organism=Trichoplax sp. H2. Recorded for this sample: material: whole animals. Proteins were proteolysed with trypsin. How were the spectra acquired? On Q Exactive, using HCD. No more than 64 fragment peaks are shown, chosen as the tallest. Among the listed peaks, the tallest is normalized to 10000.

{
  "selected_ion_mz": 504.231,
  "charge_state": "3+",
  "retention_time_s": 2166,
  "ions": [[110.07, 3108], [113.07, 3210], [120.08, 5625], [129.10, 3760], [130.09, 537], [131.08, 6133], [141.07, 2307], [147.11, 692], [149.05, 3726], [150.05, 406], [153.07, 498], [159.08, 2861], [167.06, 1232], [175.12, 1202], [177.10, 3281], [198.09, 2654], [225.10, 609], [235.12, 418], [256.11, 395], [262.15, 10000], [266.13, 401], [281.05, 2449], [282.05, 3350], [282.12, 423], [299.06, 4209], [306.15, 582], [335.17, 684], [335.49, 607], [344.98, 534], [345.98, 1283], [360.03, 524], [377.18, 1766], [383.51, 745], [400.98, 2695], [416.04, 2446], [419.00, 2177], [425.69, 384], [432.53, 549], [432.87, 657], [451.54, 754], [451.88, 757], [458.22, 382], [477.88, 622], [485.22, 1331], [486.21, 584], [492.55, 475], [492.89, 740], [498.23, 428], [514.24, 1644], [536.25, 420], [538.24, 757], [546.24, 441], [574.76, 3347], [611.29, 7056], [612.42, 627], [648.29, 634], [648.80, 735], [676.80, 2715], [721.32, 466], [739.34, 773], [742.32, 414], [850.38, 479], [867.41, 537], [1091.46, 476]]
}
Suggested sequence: GTGFGSHQQPHDSR
Confidence in the match: almost certain
Modifications: none; Chemical formula: C62H91N23O22; Share of listed intensity explained: 57%; Backbone bonds with an ion: 12 of 13; Measured neutral mass: 1509.671 Da; Order not shown by the fragments: S6-H7
Peak identities:
175.12	y(1)
262.15	y(2)
377.18	y(3)
514.24	y(4)
611.29	y(5)
306.15	y(5)^2
739.34	y(6)
867.41	y(7)
546.24	y(9)^2
574.76	y(10)^2
648.29	y(11)^2
432.53	y(11)^3
676.80	y(12)^2
451.54	y(12)^3
485.22	y(13)^3
159.08	b(2)
850.38	y(7)-NH3
425.69	y(7)-NH3^2
141.07	b(2)-H2O
198.09	b(3)-H2O
131.08	a(2)
498.23	precursor-H2O^3
225.10	internal SH
235.12	internal PH
266.13	internal HQ
282.12	internal GSH
110.07	immonium H
120.08	immonium F
432.87	y(11)^3 iso1
451.88	y(12)^3 iso1
648.80	y(11)^2 iso1